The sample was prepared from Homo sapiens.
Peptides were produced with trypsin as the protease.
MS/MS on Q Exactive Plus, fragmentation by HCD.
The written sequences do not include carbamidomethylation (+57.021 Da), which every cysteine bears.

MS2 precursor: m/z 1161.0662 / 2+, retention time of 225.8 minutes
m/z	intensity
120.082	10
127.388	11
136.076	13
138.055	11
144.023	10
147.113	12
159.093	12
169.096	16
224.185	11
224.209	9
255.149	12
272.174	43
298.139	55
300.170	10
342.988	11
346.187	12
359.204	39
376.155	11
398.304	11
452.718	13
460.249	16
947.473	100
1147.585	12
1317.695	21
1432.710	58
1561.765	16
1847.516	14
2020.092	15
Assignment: WLPAEYEDGLSLPFGWTPSR
Posterior probability: 0.90
Mods: none
Elemental formula: C110H153N25O31
Precursor error: +0.6 ppm
Intensity explained: 72%
Bonds covered: 8 of 19
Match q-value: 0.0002
Organism: Homo sapiens
Precursor neutral mass: 2320.118 Da
Order not shown by the fragments: W1-L2, P3-Y6, G9-L10, S11-L12, P13-W16, P18-R20
Peak assignments:
  359.204 y3+
  460.249 y4+
  947.473 y8+
  1147.585 y10+
  1317.695 y12+
  1432.710 y13+
  1561.765 y14+
  300.170 b2+
  272.174 a2+
  169.096 internal PA
  298.139 internal PAE
  120.082 immonium F
  136.076 immonium Y
  159.093 immonium W